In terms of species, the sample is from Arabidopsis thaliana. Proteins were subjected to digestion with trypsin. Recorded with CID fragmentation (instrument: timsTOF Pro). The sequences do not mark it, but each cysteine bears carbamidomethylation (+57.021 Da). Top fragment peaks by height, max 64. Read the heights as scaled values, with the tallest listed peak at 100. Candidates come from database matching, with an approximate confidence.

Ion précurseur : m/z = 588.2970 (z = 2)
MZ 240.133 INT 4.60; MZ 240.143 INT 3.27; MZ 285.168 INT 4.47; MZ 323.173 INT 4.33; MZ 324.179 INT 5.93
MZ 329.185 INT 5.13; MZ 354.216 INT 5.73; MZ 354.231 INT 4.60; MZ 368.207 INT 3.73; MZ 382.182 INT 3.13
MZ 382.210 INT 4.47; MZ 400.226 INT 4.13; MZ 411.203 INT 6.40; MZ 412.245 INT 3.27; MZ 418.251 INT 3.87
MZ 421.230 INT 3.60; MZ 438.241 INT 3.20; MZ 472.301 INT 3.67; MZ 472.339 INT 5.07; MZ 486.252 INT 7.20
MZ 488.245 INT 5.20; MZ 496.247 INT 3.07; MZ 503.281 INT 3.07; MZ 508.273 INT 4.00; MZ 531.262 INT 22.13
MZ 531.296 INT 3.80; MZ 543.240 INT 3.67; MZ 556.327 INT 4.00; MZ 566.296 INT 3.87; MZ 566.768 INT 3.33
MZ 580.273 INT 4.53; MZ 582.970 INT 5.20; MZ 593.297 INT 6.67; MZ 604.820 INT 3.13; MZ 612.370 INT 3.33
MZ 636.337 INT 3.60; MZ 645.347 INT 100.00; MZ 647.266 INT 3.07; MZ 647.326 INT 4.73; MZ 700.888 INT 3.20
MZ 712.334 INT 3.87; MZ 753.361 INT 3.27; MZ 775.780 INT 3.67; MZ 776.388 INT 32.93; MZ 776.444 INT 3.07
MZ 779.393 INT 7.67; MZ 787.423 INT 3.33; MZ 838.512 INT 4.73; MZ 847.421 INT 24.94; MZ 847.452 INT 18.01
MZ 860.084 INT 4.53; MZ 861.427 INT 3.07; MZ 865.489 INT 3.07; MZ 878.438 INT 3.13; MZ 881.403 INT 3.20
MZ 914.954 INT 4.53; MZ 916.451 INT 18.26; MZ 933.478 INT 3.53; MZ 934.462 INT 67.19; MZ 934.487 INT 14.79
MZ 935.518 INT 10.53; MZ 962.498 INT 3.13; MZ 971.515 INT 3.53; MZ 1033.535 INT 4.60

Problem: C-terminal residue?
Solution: R = arginine.

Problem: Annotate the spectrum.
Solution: 323.173 y5^2+ | 329.185 b4 | 382.210 b5-H2O | 400.226 b5 | 508.273 y9-H2O^2+ | 531.262 b6 | 645.347 y5 | 776.388 y6 | 847.421 y7 | 916.451 y8-H2O | 934.462 y8 | 1033.535 y9

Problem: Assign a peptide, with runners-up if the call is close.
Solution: AAVSAMPELMR
Estimated confidence: 99%

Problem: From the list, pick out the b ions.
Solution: b4, b5 and b6.